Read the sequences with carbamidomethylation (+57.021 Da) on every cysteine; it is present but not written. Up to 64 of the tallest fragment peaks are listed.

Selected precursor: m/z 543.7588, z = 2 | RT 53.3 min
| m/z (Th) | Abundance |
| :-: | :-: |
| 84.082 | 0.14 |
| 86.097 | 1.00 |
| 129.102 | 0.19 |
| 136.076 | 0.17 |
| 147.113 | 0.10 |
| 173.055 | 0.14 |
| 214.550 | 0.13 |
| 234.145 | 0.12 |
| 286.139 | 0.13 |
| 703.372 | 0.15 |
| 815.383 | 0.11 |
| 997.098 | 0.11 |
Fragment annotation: imm(K-NH3) 84.082, y1-H2O 129.102, imm(Y) 136.076, y1 147.113, b2 173.055, y2 234.145, internal GVE 286.139, y7 815.383
Proposed peptides:
  DGVEAFYASK (very likely)
Calculated monoisotopic mass: 1085.5029 Da; Mass error: +0.1 ppm; Intensity explained: 44%; Bond coverage: 4 of 9; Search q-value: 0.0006; Residues the ladder does not order: D1-G2, E4-A8

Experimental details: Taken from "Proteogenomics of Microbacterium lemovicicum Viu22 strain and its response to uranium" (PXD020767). Species sampled: Microbacterium sp. LEw-1055. Proteolysis was carried out with trypsin. Spectrometer: Q Exactive HF.